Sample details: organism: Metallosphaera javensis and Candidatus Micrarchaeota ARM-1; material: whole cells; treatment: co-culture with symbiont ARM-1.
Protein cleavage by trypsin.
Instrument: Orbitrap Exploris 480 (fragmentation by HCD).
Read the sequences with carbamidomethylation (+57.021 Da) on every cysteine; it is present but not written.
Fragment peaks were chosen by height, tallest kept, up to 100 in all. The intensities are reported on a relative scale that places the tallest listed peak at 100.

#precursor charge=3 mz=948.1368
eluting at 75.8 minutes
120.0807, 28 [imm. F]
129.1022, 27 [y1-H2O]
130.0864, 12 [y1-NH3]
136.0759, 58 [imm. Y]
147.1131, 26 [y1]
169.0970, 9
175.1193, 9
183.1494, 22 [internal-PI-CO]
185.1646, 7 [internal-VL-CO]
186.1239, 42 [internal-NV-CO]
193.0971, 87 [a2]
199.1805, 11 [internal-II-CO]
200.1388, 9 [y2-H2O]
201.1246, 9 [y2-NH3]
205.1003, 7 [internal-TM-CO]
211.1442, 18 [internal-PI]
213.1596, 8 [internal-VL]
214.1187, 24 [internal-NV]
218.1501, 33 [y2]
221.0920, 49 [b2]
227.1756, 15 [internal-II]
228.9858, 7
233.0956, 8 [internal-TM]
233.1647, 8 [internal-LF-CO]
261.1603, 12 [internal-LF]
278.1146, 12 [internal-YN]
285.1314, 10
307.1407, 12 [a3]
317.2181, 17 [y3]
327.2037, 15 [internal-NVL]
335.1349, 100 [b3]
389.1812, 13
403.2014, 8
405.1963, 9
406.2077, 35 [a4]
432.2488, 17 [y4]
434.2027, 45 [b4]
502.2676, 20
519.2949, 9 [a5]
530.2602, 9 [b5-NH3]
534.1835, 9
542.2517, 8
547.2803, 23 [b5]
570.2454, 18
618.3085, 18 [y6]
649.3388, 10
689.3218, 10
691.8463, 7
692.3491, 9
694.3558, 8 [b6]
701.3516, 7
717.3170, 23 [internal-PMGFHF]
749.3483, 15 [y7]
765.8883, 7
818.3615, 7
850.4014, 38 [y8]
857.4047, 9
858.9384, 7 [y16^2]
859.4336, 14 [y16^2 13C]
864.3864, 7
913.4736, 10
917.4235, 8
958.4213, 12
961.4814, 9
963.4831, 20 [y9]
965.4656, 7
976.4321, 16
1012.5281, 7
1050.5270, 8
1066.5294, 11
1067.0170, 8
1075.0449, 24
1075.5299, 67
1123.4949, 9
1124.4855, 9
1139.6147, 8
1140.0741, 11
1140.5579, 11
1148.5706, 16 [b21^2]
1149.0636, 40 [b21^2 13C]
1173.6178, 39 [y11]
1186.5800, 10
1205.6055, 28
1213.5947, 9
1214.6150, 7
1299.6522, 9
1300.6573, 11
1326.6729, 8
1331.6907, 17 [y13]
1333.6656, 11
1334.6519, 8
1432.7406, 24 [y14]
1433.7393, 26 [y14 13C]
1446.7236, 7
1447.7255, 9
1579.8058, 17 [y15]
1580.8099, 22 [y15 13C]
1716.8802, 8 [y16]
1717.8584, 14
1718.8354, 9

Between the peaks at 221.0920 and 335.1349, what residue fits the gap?
Delta = 114.0429; match: asparagine (N) (residue mass 114.0429).

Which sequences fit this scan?
- GYNVLFPMGFHFTGTPIITMADDVAK: 99%

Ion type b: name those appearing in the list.
b2, b3, b4, b5, b6 and b21.

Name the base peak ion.
m/z 335.1349 is labelled b3, which refers to the first 3 residues (GYN), charge 1+.

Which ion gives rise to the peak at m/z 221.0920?
Assignment for m/z 221.0920: b2, i.e. the first 2 residues (GY), charge 1+.